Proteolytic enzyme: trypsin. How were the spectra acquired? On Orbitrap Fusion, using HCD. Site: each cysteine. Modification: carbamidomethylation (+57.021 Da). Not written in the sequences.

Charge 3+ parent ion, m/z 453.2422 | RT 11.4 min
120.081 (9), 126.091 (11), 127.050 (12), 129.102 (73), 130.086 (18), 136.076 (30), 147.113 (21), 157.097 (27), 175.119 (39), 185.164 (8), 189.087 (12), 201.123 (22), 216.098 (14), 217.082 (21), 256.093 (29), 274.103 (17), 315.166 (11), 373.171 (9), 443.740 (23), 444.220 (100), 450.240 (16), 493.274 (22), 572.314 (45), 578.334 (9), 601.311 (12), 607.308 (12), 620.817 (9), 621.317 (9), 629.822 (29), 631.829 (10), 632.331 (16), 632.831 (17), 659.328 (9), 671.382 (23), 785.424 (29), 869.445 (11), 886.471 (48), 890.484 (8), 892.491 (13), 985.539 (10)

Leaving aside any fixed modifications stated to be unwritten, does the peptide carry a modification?
No.

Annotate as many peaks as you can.
a2 at 129.102, b2 at 157.097, y1 at 175.119, SE-CO internal at 189.087, VT internal at 201.123, TN internal at 216.098, SE internal at 217.082, GSE-H2O internal at 256.093, GSE internal at 274.103, VTN internal at 315.166, b4 at 373.171, y8++ at 443.740, y4 at 444.220, y9++ at 493.274, y5 at 572.314, y11++ at 601.311, y12-H2O++ at 620.817, y12-H2O++ 13C at 621.317, y12++ at 629.822, y6 at 671.382, y7 at 785.424, y8-NH3 at 869.445, y8 at 886.471, y9 at 985.539

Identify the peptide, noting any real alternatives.
1. VGSEVTNVKPGDR | 99%

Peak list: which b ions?
b2 and b4.

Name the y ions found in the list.
y1, y4, y5, y6, y7, y8, y9, y11 and y12.